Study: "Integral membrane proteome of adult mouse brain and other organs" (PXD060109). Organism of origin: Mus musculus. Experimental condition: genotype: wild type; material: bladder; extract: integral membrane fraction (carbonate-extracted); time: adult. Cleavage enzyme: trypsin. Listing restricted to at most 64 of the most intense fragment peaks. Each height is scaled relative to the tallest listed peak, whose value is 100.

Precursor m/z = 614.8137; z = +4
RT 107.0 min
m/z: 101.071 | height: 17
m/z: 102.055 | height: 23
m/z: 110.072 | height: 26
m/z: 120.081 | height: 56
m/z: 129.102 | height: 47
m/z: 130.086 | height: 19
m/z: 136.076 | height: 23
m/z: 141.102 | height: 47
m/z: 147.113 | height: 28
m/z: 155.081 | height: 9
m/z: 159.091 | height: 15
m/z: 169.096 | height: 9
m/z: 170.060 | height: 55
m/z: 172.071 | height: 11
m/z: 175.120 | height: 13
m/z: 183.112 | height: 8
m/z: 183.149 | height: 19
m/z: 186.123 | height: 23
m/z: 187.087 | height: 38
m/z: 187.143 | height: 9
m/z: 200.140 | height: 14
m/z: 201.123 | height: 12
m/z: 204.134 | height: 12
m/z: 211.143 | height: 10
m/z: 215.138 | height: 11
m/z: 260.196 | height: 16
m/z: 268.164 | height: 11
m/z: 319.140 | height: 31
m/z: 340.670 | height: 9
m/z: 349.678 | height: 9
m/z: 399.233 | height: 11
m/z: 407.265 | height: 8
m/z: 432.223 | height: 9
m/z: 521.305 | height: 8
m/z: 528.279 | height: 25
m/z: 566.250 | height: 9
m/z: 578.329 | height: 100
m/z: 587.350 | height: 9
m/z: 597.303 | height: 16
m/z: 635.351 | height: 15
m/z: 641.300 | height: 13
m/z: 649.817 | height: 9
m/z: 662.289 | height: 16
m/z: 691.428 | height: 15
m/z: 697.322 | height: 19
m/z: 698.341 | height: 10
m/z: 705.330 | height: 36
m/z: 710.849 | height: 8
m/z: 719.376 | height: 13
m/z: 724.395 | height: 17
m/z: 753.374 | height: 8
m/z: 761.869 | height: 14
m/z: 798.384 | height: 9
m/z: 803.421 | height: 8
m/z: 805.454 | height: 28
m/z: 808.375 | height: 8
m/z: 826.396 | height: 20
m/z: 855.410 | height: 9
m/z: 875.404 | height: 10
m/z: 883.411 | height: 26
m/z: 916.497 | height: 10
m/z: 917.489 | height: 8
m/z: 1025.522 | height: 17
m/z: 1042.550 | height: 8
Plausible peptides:
1) [Carbamidomethyl]-KVNESTQNWHQLENIGNFIK (prob. 0.65)
2) K[Carbamidomethyl]VNESTQNWHQLENIGNFIK (prob. 0.25)
Source protein: Calponin-1 (Cnn1, Q08091); Observed mass: 2455.226 Da
Fragment assignments (top candidate): 147.113: y1; 260.196: y2; 407.265: y3; 204.134: y3^2+; 521.305: y4; 578.329: y5; 805.454: y7; 186.123: b1; 399.233: b3; 528.279: b4; 641.300: b10^2+; 705.330: b11^2+; 761.869: b12^2+; 826.396: b13^2+; 883.411: b14^2+; 129.102: y1-H2O; 130.086: y1-NH3; 268.164: b2-NH3; 597.303: b5-H2O; 698.341: b6-H2O; 349.678: b6-H2O^2+; 172.071: internal-GN; 319.140: internal-GNF; 432.223: internal-IGNF; 101.071: imm. Q; 102.055: imm. E; 110.072: imm. H; 120.081: imm. F; 159.091: imm. W